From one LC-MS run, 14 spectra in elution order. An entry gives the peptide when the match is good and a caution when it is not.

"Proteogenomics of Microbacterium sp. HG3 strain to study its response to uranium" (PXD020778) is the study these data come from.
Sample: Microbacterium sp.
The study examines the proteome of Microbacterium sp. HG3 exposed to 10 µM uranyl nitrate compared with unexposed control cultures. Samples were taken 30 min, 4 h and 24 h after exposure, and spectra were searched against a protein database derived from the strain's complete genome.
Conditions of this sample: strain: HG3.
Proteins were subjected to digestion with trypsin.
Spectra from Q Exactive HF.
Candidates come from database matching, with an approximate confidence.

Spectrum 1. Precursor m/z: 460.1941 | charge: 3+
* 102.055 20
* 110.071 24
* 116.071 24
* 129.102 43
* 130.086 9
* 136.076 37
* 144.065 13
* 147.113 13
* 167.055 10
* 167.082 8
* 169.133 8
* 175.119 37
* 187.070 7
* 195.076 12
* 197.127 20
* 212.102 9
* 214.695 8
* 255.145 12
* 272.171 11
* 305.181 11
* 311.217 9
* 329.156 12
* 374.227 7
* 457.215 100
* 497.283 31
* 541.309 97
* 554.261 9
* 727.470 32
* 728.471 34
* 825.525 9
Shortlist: unidentified
Neutral mass: 1377.560 Da

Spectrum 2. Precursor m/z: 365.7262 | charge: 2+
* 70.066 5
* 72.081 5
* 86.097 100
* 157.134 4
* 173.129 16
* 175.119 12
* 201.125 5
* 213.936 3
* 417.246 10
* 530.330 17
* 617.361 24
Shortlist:
1. LSAALAGK	60%
Neutral mass: 729.438 Da
What each peak is: 86.097 = imm. L/I, 617.361 = y7, 530.330 = y6, 173.129 = a2, 201.125 = b2

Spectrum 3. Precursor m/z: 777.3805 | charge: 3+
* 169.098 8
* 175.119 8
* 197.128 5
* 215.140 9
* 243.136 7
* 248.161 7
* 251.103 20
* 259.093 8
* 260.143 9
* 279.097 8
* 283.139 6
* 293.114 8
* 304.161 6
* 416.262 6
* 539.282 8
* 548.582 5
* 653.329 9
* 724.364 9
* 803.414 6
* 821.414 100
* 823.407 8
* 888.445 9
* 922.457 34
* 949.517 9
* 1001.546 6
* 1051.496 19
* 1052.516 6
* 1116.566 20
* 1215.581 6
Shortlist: no confident match
Neutral mass: 2329.120 Da

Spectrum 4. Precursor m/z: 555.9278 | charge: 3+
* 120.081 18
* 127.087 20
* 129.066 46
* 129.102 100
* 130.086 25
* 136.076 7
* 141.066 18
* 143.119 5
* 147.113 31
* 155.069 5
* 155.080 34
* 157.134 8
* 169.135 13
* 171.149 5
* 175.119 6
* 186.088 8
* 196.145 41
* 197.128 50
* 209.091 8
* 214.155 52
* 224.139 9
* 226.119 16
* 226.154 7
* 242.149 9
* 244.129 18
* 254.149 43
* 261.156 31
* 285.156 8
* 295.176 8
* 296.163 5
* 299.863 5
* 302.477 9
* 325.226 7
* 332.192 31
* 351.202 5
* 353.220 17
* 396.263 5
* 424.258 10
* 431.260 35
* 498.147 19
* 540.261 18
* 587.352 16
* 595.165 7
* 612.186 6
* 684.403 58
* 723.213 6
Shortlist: no peptide assigned
Neutral mass: 1664.762 Da

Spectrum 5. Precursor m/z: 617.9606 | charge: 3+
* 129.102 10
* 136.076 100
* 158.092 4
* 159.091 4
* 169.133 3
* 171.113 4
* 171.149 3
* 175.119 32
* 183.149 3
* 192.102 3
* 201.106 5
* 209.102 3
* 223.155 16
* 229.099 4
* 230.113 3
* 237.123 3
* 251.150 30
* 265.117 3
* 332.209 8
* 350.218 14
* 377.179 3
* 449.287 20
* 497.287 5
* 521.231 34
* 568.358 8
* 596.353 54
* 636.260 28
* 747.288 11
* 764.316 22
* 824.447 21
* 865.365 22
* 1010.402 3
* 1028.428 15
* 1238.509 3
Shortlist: unassigned
Neutral mass: 1850.860 Da

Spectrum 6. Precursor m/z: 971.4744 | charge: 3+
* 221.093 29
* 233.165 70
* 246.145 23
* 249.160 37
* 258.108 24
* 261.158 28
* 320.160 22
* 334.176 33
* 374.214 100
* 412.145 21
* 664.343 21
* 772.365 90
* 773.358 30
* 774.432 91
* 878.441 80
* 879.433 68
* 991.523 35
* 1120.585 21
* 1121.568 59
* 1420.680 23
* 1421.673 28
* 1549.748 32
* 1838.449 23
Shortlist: none found
Neutral mass: 2911.401 Da

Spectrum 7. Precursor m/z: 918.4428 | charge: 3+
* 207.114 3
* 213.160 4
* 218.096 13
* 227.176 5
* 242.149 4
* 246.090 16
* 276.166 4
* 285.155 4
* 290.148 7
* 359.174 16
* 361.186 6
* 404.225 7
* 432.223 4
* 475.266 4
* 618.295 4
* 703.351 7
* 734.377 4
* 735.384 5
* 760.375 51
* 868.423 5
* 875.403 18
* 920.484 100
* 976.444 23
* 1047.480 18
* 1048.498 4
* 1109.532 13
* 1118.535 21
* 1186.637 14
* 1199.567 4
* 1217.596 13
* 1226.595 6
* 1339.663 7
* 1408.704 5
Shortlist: unidentified
Neutral mass: 2752.307 Da

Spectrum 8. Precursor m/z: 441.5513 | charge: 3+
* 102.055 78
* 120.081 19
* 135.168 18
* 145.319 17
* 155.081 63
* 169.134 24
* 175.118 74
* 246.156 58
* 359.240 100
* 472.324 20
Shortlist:
1. TTHPSPSPDDLR	40%
Neutral mass: 1321.632 Da
What each peak is: 175.118 = y1

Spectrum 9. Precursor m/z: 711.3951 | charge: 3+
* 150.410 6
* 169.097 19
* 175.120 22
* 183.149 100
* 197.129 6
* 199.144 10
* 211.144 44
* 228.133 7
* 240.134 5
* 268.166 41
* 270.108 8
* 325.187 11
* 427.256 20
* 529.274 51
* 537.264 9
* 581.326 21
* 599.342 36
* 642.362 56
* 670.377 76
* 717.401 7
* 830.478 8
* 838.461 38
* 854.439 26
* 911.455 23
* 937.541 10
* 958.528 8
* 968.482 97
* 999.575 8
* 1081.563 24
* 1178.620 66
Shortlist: no reliable match
Neutral mass: 2131.163 Da

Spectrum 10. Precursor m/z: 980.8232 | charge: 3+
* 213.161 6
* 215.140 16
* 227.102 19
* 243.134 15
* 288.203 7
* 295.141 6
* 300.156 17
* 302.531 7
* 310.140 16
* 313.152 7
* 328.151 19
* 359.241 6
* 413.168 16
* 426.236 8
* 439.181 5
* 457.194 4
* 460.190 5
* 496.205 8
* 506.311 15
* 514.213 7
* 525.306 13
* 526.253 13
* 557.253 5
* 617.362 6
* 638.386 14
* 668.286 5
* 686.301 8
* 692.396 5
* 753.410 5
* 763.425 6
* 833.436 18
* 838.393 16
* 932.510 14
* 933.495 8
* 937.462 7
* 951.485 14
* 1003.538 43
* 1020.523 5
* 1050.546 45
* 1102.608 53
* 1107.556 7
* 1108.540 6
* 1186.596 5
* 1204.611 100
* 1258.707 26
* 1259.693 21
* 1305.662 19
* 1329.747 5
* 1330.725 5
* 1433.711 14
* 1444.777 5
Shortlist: none found
Neutral mass: 2939.448 Da

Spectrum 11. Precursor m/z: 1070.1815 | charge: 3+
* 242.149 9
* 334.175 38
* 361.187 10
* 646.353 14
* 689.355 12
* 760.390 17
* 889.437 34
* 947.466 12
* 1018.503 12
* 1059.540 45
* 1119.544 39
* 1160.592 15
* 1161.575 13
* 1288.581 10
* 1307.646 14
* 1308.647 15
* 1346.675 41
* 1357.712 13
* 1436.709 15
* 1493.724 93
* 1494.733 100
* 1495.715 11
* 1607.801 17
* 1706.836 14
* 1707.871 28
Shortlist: none found
Neutral mass: 3207.523 Da

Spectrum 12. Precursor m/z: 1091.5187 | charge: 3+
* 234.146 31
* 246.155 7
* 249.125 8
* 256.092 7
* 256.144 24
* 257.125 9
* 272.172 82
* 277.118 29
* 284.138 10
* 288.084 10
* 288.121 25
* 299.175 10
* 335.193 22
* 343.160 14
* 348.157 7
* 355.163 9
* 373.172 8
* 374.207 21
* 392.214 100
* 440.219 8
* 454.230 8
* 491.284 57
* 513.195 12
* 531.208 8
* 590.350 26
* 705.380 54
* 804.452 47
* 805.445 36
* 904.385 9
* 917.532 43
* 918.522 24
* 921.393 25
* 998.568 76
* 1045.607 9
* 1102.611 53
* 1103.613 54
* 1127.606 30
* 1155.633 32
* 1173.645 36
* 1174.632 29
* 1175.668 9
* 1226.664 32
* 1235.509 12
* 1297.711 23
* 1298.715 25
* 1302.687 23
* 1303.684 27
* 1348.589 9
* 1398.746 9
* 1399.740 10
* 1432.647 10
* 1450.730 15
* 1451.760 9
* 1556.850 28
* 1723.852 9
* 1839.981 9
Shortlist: no confident match
Neutral mass: 3271.534 Da
Part of the spectrum fits: TADAGDYNLGQELTVDGTFEAGQLVDVVGTSK [z=3] - 234.146 = y2, 288.121 = b3, 335.193 = y3, 392.214 = y4, 491.284 = y5, 531.208 = b6, 590.350 = y6, 705.380 = y7, 804.452 = y8, 917.532 = y9, 921.393 = b9, 1102.611 = y11, 1173.645 = y12, 1302.687 = y13

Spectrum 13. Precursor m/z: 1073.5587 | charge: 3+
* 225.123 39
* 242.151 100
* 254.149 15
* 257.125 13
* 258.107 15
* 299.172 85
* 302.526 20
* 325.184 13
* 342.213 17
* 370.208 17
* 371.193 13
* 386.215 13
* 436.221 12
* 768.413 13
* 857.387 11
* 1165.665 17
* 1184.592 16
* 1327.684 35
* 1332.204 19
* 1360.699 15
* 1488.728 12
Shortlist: none found
Neutral mass: 3217.654 Da

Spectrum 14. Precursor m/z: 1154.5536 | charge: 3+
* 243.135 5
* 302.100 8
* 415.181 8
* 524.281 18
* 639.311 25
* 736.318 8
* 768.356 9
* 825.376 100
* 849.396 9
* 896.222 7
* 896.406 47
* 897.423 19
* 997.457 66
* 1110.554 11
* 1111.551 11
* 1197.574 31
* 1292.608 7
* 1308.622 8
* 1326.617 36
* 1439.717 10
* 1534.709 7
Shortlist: unidentified
Neutral mass: 3460.639 Da